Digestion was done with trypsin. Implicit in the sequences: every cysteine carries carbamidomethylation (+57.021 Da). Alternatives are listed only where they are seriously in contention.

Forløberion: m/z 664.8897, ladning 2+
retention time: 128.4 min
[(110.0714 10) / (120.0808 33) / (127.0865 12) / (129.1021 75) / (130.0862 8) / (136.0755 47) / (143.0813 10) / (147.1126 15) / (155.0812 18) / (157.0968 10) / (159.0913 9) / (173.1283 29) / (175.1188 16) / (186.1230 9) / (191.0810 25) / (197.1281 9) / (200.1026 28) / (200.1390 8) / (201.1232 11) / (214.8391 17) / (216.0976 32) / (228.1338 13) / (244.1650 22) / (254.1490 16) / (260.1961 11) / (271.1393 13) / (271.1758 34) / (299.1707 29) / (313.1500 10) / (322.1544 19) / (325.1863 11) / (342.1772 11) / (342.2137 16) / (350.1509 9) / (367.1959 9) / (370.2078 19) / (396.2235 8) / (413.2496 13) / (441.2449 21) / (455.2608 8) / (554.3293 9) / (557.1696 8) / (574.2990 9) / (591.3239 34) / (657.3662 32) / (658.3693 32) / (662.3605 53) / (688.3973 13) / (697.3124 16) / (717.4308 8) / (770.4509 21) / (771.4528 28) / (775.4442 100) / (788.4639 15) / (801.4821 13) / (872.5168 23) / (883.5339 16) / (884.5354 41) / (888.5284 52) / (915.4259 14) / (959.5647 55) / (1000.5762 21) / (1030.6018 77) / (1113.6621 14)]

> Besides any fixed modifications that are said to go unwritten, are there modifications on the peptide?
None to report.

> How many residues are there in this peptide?
Number of residues: 14.

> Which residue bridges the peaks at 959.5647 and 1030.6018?
A residue mass of 71.0371, that of alanine (A), matches the observed gap of 71.0371.

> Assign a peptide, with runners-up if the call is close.
AAGVAAIIAPTFAR
Est. probability: 99%

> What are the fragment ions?
mz,ion
120.0808,imm(F)
143.0813,b2
175.1188,y1
200.1026,b3
228.1338,int AGV
271.1758,a4
299.1707,b4
342.2137,a5
370.2078,b5
413.2496,a6
441.2449,b6
554.3293,b7
574.2990,y5-NH3
591.3239,y5
662.3605,y6
775.4442,y7
888.5284,y8
959.5647,y9
1030.6018,y10

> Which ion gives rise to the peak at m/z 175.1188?
You are looking at y1 at m/z 175.1188, which corresponds to the last residue (R), charge 1+.

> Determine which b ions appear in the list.
b2, b3, b4, b5, b6 and b7.